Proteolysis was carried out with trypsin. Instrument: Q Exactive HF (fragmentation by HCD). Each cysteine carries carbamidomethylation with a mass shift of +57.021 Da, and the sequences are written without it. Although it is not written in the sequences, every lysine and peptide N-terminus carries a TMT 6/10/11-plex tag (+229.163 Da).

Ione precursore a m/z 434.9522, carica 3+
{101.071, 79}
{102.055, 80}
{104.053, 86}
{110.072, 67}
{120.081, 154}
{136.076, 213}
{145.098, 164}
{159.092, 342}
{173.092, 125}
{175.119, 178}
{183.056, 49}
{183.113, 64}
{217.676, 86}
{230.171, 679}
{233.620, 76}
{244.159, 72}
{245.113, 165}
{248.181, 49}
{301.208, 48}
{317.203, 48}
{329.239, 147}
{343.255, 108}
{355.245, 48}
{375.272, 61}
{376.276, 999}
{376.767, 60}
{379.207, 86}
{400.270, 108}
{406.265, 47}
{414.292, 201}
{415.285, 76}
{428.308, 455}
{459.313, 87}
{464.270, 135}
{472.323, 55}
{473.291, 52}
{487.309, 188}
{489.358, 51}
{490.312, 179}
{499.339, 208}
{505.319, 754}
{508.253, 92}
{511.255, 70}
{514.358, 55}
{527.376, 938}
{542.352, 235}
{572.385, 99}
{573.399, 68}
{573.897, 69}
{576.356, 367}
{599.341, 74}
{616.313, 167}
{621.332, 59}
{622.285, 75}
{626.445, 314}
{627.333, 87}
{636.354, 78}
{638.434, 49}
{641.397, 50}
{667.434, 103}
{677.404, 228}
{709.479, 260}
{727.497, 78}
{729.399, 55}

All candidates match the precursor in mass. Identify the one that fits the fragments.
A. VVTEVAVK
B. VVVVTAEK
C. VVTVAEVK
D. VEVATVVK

Answer: B
Counting the matched b and y ions gives 3 for A, 9 for B, 3 for C and 2 for D.

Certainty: 0.99
Fragment ions:
| m/z | ion |
|---|---|
| 102.06 | imm E |
| 145.10 | internal TA-CO |
| 173.09 | internal TA |
| 230.17 | intact tag |
| 244.16 | y2-H2O(2+) |
| 329.24 | b1 |
| 376.28 | y1 |
| 428.31 | b2 |
| 487.31 | y2-H2O |
| 505.32 | y2 |
| 527.38 | b3 |
| 576.36 | y3 |
| 626.45 | b4 |
| 677.40 | y4 |
| 709.48 | b5-H2O |
| 727.50 | b5 |